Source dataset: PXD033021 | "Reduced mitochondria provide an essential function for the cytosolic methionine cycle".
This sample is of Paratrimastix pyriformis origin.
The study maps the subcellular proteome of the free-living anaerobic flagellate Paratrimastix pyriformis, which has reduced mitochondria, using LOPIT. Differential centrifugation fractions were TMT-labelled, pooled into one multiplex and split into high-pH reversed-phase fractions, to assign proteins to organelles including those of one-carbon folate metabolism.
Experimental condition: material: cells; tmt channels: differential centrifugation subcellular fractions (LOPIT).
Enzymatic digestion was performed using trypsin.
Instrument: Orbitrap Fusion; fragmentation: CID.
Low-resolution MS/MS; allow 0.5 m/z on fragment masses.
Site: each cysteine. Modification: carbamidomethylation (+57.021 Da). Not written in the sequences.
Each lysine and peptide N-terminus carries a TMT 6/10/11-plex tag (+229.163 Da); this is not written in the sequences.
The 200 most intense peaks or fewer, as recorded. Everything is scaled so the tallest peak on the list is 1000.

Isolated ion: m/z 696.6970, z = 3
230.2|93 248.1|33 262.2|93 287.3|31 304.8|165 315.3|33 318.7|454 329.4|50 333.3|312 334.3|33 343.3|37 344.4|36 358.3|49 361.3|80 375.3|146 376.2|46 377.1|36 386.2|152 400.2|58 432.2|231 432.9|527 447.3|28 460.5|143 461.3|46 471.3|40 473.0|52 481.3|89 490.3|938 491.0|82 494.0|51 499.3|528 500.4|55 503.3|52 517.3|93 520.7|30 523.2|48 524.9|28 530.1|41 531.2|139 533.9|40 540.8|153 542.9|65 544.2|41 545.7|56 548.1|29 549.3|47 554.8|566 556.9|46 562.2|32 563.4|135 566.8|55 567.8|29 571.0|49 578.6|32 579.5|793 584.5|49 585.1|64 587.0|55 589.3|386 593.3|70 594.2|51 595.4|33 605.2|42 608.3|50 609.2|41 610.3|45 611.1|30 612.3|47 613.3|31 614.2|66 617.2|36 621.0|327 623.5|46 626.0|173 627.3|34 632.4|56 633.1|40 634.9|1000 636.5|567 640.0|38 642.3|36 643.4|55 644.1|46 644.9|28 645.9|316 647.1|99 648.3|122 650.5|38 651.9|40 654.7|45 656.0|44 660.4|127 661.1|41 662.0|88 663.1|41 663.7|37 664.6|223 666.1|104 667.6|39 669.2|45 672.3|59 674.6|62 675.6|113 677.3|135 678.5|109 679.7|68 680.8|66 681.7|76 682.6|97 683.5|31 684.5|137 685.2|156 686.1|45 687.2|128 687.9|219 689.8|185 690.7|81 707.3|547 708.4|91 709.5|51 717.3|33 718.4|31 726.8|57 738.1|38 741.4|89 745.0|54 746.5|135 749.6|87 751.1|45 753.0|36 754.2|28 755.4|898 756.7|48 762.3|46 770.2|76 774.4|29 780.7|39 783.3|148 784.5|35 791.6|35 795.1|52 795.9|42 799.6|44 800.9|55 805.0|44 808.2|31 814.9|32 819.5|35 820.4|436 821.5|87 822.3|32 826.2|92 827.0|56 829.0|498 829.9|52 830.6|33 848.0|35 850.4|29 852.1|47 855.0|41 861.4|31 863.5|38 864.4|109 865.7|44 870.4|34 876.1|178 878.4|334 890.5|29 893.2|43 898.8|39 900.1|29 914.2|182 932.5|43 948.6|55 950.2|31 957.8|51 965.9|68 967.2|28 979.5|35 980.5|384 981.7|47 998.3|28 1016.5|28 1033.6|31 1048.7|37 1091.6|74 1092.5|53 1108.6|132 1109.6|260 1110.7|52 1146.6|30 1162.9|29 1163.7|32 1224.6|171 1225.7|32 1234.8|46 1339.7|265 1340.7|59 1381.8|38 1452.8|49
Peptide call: GVLHLDDECLQFVASR (secure, 99%)
Monoisotopic mass: 2087.0673 Da
Precursor error: +0.9 ppm
Matched intensity: 53%
Bond coverage: 14 of 15
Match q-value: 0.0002
Protein: F-box domain-containing protein (PAPYR_2939, A0ABQ8URL0)
Position in protein: 122-137
Observed mass: 2087.069 Da
Residues whose order the peaks leave open: S15-R16
Fragment assignments:
  262.2 y2
  287.3 b1
  318.7 b4++
  333.3 y3
  375.3 b5++
  386.2 b2
  432.2 y4
  432.9 b6++
  490.3 b7++
  491.0 y8++
  499.3 b3
  500.4 b3 isotope
  554.8 b8++
  579.5 y5
  626.0 b9-H2O++
  634.9 b9++
  636.5 b4
  682.6 b10-H2O++
  707.3 y6
  708.4 y6 isotope
  746.5 b11-H2O++
  749.6 b5
  755.4 b11++
  820.4 y7
  821.5 y7 isotope
  829.0 b12++
  864.4 b6
  878.4 b13++
  914.2 b14++
  979.5 b7
  980.5 y8
  981.7 y8 isotope
  1108.6 b8
  1109.6 y9
  1110.7 y9 isotope
  1224.6 y10
  1225.7 y10 isotope
  1339.7 y11
  1340.7 y11 isotope
  1381.8 b10
  1452.8 y12